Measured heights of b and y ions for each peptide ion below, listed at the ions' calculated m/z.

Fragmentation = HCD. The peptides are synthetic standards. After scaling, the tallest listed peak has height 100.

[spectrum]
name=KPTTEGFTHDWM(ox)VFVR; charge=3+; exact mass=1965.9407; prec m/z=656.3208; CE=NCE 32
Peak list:
Peak: 175.119, Intensity: 44.9 y(1)
Peak: 226.155, Intensity: 62.3 b(2)
Peak: 274.187, Intensity: 12.2 y(2)
Peak: 327.203, Intensity: 5.1 b(3)
Peak: 421.256, Intensity: 33.7 y(3)
Peak: 427.223, Intensity: 3.1 y(6)(2+)
Peak: 500.248, Intensity: 14.3 b(9)(2+)
Peak: 520.324, Intensity: 29.6 y(4)
Peak: 553.266, Intensity: 29.6 y(8)(2+)
Peak: 557.293, Intensity: 5.1 b(5)
Peak: 557.762, Intensity: 40.8 b(10)(2+)
Peak: 603.790, Intensity: 14.3 y(9)(2+)
Peak: 650.801, Intensity: 7.1 b(11)(2+)
Peak: 667.360, Intensity: 27.5 y(5)
Peak: 705.835, Intensity: 28.6 y(11)(2+)
Peak: 724.319, Intensity: 13.3 b(12)(2+)
Peak: 761.383, Intensity: 17.3 b(7)
Peak: 770.356, Intensity: 18.4 y(12)(2+)
Peak: 820.880, Intensity: 38.8 y(13)(2+)
Peak: 853.439, Intensity: 49.0 y(6)
Peak: 862.430, Intensity: 39.8 b(8)
Peak: 871.404, Intensity: 60.2 y(14)(2+)
Peak: 919.930, Intensity: 100.0 y(15)(2+)
Peak: 968.466, Intensity: 50.0 y(7)
Peak: 999.489, Intensity: 7.1 b(9)
Peak: 1105.525, Intensity: 22.4 y(8)
Peak: 1206.572, Intensity: 15.3 y(9)
Peak: 1353.641, Intensity: 4.1 y(10)
Peak: 1410.662, Intensity: 7.1 y(11)

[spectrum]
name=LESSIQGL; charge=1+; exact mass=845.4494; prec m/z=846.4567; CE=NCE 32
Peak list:
Peak: 132.102, Intensity: 20.0 y(1)
Peak: 189.123, Intensity: 8.0 y(2)
Peak: 243.134, Intensity: 100.0 b(2)
Peak: 317.182, Intensity: 64.0 y(3)
Peak: 330.166, Intensity: 41.3 b(3)
Peak: 417.198, Intensity: 56.0 b(4)
Peak: 430.266, Intensity: 10.7 y(4)
Peak: 530.282, Intensity: 21.3 b(5)
Peak: 658.341, Intensity: 10.7 b(6)
Peak: 715.362, Intensity: 9.3 b(7)

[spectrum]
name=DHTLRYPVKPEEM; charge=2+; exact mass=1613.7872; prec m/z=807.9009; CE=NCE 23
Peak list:
Peak: 253.093, Intensity: 9.0 b(2)
Peak: 279.101, Intensity: 3.0 y(2)
Peak: 354.141, Intensity: 4.0 b(3)
Peak: 408.144, Intensity: 1.0 y(3)
Peak: 467.225, Intensity: 2.0 b(4)
Peak: 505.196, Intensity: 100.0 y(4)
Peak: 555.806, Intensity: 4.0 b(9)(2+)
Peak: 604.333, Intensity: 7.0 b(10)(2+)
Peak: 623.326, Intensity: 9.0 b(5)
Peak: 633.291, Intensity: 17.0 y(5)
Peak: 668.854, Intensity: 20.0 b(11)(2+)
Peak: 681.858, Intensity: 4.0 y(11)(2+)
Peak: 732.360, Intensity: 1.0 y(6)
Peak: 733.375, Intensity: 40.0 b(12)(2+)
Peak: 750.387, Intensity: 79.0 y(12)(2+)
Peak: 786.389, Intensity: 12.0 b(6)
Peak: 829.412, Intensity: 9.0 y(7)
Peak: 982.510, Intensity: 16.0 b(8)
Peak: 992.476, Intensity: 5.0 y(8)
Peak: 1110.605, Intensity: 70.0 b(9)
Peak: 1148.577, Intensity: 2.0 y(9)
Peak: 1261.661, Intensity: 2.0 y(10)
Peak: 1362.709, Intensity: 2.0 y(11)

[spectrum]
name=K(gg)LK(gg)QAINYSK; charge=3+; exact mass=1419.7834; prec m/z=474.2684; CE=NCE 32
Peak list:
Peak: 147.113, Intensity: 14.0 y(1)
Peak: 234.145, Intensity: 45.0 y(2)
Peak: 256.129, Intensity: 1.0 y(4)(2+)
Peak: 299.687, Intensity: 9.0 b(3)(2+)
Peak: 312.671, Intensity: 4.0 y(5)(2+)
Peak: 356.229, Intensity: 27.0 b(2)
Peak: 363.716, Intensity: 3.0 b(4)(2+)
Peak: 397.208, Intensity: 39.0 y(3)
Peak: 399.235, Intensity: 6.0 b(5)(2+)
Peak: 511.251, Intensity: 100.0 y(4)
Peak: 533.288, Intensity: 13.0 y(8)(2+)
Peak: 589.830, Intensity: 2.0 y(9)(2+)
Peak: 598.367, Intensity: 19.0 b(3)
Peak: 624.335, Intensity: 65.0 y(5)
Peak: 695.372, Intensity: 84.0 y(6)
Peak: 726.426, Intensity: 4.0 b(4)
Peak: 797.463, Intensity: 13.0 b(5)
Peak: 823.431, Intensity: 25.0 y(7)
Peak: 910.547, Intensity: 2.0 b(6)
Peak: 1065.569, Intensity: 2.0 y(8)
Peak: 1178.653, Intensity: 2.0 y(9)

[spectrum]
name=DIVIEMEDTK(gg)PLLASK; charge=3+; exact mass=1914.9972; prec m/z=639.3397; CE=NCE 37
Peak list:
Peak: 147.113, Intensity: 11.0 y(1)
Peak: 229.118, Intensity: 64.0 b(2)
Peak: 234.145, Intensity: 24.0 y(2)
Peak: 305.182, Intensity: 28.0 y(3)
Peak: 314.705, Intensity: 2.0 y(6)(2+)
Peak: 328.187, Intensity: 16.0 b(3)
Peak: 418.266, Intensity: 18.0 y(4)
Peak: 435.774, Intensity: 3.0 y(7)(2+)
Peak: 441.271, Intensity: 1.0 b(4)
Peak: 486.298, Intensity: 3.0 y(8)(2+)
Peak: 531.350, Intensity: 5.0 y(5)
Peak: 543.811, Intensity: 2.0 y(9)(2+)
Peak: 608.333, Intensity: 2.0 y(10)(2+)
Peak: 628.403, Intensity: 100.0 y(6)
Peak: 673.853, Intensity: 3.0 y(11)(2+)
Peak: 870.541, Intensity: 13.0 y(7)
Peak: 971.588, Intensity: 10.0 y(8)
Peak: 1086.615, Intensity: 16.0 y(9)
Peak: 1215.658, Intensity: 12.0 y(10)
Peak: 1346.698, Intensity: 9.0 y(11)
Peak: 1475.741, Intensity: 5.0 y(12)

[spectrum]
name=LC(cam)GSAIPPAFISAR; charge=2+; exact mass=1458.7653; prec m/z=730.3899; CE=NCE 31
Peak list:
Peak: 175.119, Intensity: 4.0 y(1)
Peak: 274.122, Intensity: 8.0 b(2)
Peak: 331.143, Intensity: 2.0 b(3)
Peak: 333.188, Intensity: 1.0 y(3)
Peak: 418.175, Intensity: 1.0 b(4)
Peak: 429.745, Intensity: 8.0 y(8)(2+)
Peak: 489.213, Intensity: 11.0 b(5)
Peak: 602.297, Intensity: 2.0 b(6)
Peak: 761.430, Intensity: 4.0 y(7)
Peak: 858.483, Intensity: 100.0 y(8)
Peak: 971.567, Intensity: 9.0 y(9)
Peak: 1042.604, Intensity: 6.0 y(10)
Peak: 1129.636, Intensity: 3.0 y(11)
Peak: 1186.658, Intensity: 15.0 y(12)

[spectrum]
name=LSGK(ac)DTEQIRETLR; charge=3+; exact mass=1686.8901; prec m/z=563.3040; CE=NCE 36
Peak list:
Peak: 175.119, Intensity: 11.0 y(1)
Peak: 201.123, Intensity: 7.0 b(2)
Peak: 288.203, Intensity: 1.0 y(2)
Peak: 389.251, Intensity: 4.0 y(3)
Peak: 394.243, Intensity: 1.0 y(6)(2+)
Peak: 458.272, Intensity: 8.0 y(7)(2+)
Peak: 518.293, Intensity: 3.0 y(4)
Peak: 522.793, Intensity: 5.0 y(8)(2+)
Peak: 573.317, Intensity: 45.0 y(9)(2+)
Peak: 630.831, Intensity: 62.0 y(10)(2+)
Peak: 715.884, Intensity: 16.0 y(11)(2+)
Peak: 744.394, Intensity: 72.0 y(12)(2+)
Peak: 787.910, Intensity: 100.0 y(13)(2+)

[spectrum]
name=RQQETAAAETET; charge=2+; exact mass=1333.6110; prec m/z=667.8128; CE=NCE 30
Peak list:
Peak: 120.066, Intensity: 11.0 y(1)
Peak: 249.108, Intensity: 12.0 y(2)
Peak: 285.167, Intensity: 3.0 b(2)
Peak: 350.156, Intensity: 16.0 y(3)
Peak: 357.680, Intensity: 9.0 b(6)(2+)
Peak: 393.199, Intensity: 39.0 b(7)(2+)
Peak: 413.226, Intensity: 5.0 b(3)
Peak: 428.717, Intensity: 33.0 b(8)(2+)
Peak: 493.239, Intensity: 21.0 b(9)(2+)
Peak: 542.268, Intensity: 10.0 b(4)
Peak: 543.762, Intensity: 17.0 b(10)(2+)
Peak: 643.316, Intensity: 9.0 b(5)
Peak: 714.353, Intensity: 34.0 b(6)
Peak: 785.390, Intensity: 100.0 b(7)
Peak: 856.427, Intensity: 75.0 b(8)
Peak: 985.470, Intensity: 100.0 b(9)
Peak: 1086.517, Intensity: 37.0 b(10)
Peak: 1215.560, Intensity: 6.0 b(11)

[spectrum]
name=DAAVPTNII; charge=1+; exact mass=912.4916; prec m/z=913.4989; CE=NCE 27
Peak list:
Peak: 187.071, Intensity: 3.0 b(2)
Peak: 258.108, Intensity: 21.0 b(3)
Peak: 357.177, Intensity: 8.0 b(4)
Peak: 359.229, Intensity: 3.0 y(3)
Peak: 460.277, Intensity: 2.0 y(4)
Peak: 557.329, Intensity: 100.0 y(5)
Peak: 656.398, Intensity: 6.0 y(6)
Peak: 669.320, Intensity: 2.0 b(7)
Peak: 782.404, Intensity: 11.0 b(8)

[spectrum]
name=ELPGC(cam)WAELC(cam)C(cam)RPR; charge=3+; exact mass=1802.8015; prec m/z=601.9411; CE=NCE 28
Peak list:
Peak: 243.134, Intensity: 6.8 b(2)
Peak: 431.213, Intensity: 3.4 y(6)(2+)
Peak: 495.734, Intensity: 1.7 y(7)(2+)
Peak: 531.253, Intensity: 10.2 y(8)(2+)
Peak: 624.292, Intensity: 16.9 y(9)(2+)
Peak: 704.308, Intensity: 13.6 y(10)(2+)
Peak: 732.818, Intensity: 30.5 y(11)(2+)
Peak: 781.345, Intensity: 100.0 y(12)(2+)

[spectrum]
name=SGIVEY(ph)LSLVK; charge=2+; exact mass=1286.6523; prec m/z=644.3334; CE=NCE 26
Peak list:
Peak: 145.061, Intensity: 2.0 b(2)
Peak: 147.113, Intensity: 8.0 y(1)
Peak: 246.181, Intensity: 6.0 y(2)
Peak: 258.145, Intensity: 56.0 b(3)
Peak: 357.213, Intensity: 13.0 b(4)
Peak: 359.265, Intensity: 3.0 y(3)
Peak: 446.297, Intensity: 7.0 y(4)
Peak: 466.230, Intensity: 2.0 y(7)(2+)
Peak: 486.256, Intensity: 4.0 b(5)
Peak: 515.765, Intensity: 60.0 y(8)(2+)
Peak: 559.381, Intensity: 8.0 y(5)
Peak: 572.307, Intensity: 8.0 y(9)(2+)
Peak: 600.817, Intensity: 1.0 y(10)(2+)
Peak: 729.286, Intensity: 3.0 b(6)
Peak: 802.411, Intensity: 28.0 y(6)
Peak: 842.370, Intensity: 2.0 b(7)
Peak: 929.402, Intensity: 1.0 b(8)
Peak: 931.454, Intensity: 79.0 y(7)
Peak: 1030.522, Intensity: 100.0 y(8)
Peak: 1042.486, Intensity: 1.0 b(9)
Peak: 1141.554, Intensity: 2.0 b(10)
Peak: 1143.606, Intensity: 2.0 y(9)

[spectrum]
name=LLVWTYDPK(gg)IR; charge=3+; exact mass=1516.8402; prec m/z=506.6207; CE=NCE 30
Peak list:
Peak: 175.119, Intensity: 7.0 y(1)
Peak: 227.175, Intensity: 37.0 b(2)
Peak: 288.203, Intensity: 10.0 y(2)
Peak: 314.200, Intensity: 55.0 y(4)(2+)
Peak: 326.244, Intensity: 7.0 b(3)
Peak: 371.714, Intensity: 3.0 y(5)(2+)
Peak: 503.769, Intensity: 2.0 y(7)(2+)
Peak: 512.323, Intensity: 3.0 b(4)
Peak: 530.341, Intensity: 8.0 y(3)
Peak: 596.809, Intensity: 10.0 y(8)(2+)
Peak: 613.371, Intensity: 5.0 b(5)
Peak: 627.394, Intensity: 100.0 y(4)
Peak: 646.343, Intensity: 2.0 y(9)(2+)
Peak: 742.421, Intensity: 26.0 y(5)
Peak: 905.484, Intensity: 28.0 y(6)
Peak: 988.514, Intensity: 2.0 b(8)
Peak: 1006.532, Intensity: 46.0 y(7)
Peak: 1192.611, Intensity: 4.0 y(8)